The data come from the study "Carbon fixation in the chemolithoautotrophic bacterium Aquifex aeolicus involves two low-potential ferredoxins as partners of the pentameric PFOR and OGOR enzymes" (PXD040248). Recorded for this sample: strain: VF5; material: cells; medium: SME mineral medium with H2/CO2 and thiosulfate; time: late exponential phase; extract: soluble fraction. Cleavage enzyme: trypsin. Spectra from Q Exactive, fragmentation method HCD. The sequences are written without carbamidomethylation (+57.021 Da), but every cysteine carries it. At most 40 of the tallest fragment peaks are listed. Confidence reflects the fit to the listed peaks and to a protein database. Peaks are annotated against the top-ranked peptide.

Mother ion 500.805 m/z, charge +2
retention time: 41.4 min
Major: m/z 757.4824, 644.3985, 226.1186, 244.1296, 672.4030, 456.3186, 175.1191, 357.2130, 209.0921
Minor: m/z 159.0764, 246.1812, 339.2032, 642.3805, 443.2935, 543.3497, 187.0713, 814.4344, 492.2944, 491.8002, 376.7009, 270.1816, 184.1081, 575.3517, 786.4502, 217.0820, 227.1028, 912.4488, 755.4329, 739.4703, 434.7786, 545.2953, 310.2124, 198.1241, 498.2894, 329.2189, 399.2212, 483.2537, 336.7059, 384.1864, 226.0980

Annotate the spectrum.
246.1812,y2
456.3186,y4
543.3497,y5
644.3985,y6
757.4824,y7
443.2935,y8++
244.1296,b2
357.2130,b3
545.2953,b5
755.4329,b7
739.4703,y7-H2O
434.7786,y8-NH3++
226.1186,b2-H2O
227.1028,b2-NH3
339.2032,b3-H2O
329.2189,a3
491.8002,precursor-H2O++
492.2944,precursor-NH3++
310.2124,int(PIV)
399.2212,int(LTSP)

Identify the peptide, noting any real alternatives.
DKLTSPIVK, probability 99%